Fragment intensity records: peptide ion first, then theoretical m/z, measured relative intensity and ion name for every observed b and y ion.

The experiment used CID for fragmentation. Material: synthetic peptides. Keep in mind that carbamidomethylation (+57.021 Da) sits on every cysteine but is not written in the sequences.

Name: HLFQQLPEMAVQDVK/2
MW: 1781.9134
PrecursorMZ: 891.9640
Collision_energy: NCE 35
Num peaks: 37
251.150 30 b2
361.208 30 y3
398.219 50 b3
489.267 60 y4
497.261 10 b8++
508.758 20 y9++
526.277 70 b4
562.781 20 b9++
588.335 60 y5
598.300 40 b10++
629.329 10 y11++
647.834 30 b11++
654.336 180 b5
659.372 60 y6
693.358 40 y12++
711.864 10 b12++
766.893 30 y13++
767.420 659 b6
769.377 50 b13++
790.413 70 y7
818.911 50 b14++
823.435 30 y14++
864.473 40 b7
919.455 10 y8
993.515 60 b8
1016.508 999 y9
1124.556 70 b9
1129.592 260 y10
1195.593 90 b10
1257.651 110 y11
1294.661 130 b11
1385.709 110 y12
1422.720 50 b12
1532.778 460 y13
1537.747 180 b13
1636.815 50 b14
1645.862 20 y14

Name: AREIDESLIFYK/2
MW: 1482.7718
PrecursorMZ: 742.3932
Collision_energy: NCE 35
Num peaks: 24
228.146 20 b2
310.176 260 y2
357.188 30 b3
401.190 10 b7++
457.245 490 y3
470.272 30 b4
514.275 70 b9++
570.329 140 y4
585.299 739 b5
587.809 20 b10++
628.824 10 y10++
683.413 40 y5
706.875 10 y11++
714.342 160 b6
770.445 110 y6
801.374 80 b7
899.487 629 y7
914.458 490 b8
1014.514 70 y8
1027.542 999 b9
1127.598 60 y9
1174.610 869 b10
1256.641 100 y10
1337.674 360 b11

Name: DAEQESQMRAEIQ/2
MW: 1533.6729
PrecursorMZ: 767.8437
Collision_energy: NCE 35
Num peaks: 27
260.160 300 y2
316.114 50 b3
389.203 30 y3
444.173 50 b4
460.240 160 y4
538.227 70 b9++
546.261 30 y9++
573.215 200 b5
573.746 80 b10++
610.290 80 y10++
616.341 470 y5
638.267 669 b11++
660.247 90 b6
674.812 120 y11++
694.809 799 b12++
710.330 60 y12++
747.382 360 y6
788.306 100 b7
875.440 130 y7
919.346 270 b8
962.472 340 y8
1075.447 430 b9
1091.515 150 y9
1146.484 210 b10
1219.574 40 y10
1275.527 999 b11
1388.611 979 b12

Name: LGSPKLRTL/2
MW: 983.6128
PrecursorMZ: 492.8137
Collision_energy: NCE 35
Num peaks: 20
171.113 38 b2
233.150 58 y2
258.145 58 b3
298.692 19 b6++
315.719 58 y5++
355.198 77 b4
364.245 999 y6++
376.742 211 b7++
389.251 115 y3
407.761 538 y7++
427.266 577 b8++
436.272 500 y8++
483.293 115 b5
502.335 230 y4
596.377 442 b6
630.430 115 y5
727.482 423 y6
814.515 38 y7
853.525 77 b8
871.536 38 y8

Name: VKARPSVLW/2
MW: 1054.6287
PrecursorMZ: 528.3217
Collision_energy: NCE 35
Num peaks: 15
205.097 340 y1
228.171 70 b2
299.208 10 b3
318.181 240 y2
369.735 50 b7++
417.250 60 y3
426.277 999 b8++
455.309 220 b4
478.787 180 y8++
601.334 110 y5
639.394 20 b6
738.462 420 b7
757.436 50 y6
828.473 500 y7
851.546 869 b8

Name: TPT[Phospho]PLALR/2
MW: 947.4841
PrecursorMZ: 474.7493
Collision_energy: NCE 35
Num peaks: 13
175.119 60 y1
199.108 260 b2
236.666 50 y4++
285.192 40 y5++
288.203 60 y2
359.240 120 y3
375.699 260 y6++
380.122 340 b3
424.225 400 y7++
569.377 999 y5
590.259 40 b5
661.296 20 b6
750.391 60 y6